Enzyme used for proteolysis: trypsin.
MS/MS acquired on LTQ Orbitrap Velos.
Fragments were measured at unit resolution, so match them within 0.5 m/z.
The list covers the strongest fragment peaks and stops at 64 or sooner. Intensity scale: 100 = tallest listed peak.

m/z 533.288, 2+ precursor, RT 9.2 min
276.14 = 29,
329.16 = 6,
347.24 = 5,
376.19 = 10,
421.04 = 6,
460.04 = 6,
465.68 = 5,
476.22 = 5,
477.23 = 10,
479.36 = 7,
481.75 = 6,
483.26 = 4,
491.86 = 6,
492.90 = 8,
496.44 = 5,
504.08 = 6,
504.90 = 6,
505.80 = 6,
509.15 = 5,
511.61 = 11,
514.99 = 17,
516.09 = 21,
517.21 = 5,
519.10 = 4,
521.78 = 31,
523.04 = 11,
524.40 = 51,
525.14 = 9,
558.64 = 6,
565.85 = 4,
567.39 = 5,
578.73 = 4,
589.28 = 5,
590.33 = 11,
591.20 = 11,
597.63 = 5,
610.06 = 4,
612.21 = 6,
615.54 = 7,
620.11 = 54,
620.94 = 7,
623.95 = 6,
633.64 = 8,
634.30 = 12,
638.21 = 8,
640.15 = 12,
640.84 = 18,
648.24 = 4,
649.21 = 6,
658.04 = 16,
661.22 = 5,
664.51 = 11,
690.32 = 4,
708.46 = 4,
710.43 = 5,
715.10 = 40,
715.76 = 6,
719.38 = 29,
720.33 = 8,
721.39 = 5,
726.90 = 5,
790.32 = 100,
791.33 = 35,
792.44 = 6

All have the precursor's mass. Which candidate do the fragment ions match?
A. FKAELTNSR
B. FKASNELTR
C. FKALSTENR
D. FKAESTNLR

FKAELTNSR, listed as A. b and y ions matched: 11 for A, 5 for B, 7 for C and 8 for D.

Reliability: confident, 99%
Interpreted peaks: 276.14 is b2 | 329.16 is b3-H2O | 347.24 is b3 | 376.19 is y3 | 476.22 is b4 | 477.23 is y4 | 524.40 is parent-H2O²⁺ | 589.28 is b5 | 590.33 is y5 | 690.32 is b6 | 719.38 is y6 | 720.33 is y6 M+1 | 790.32 is y7 | 791.33 is y7 M+1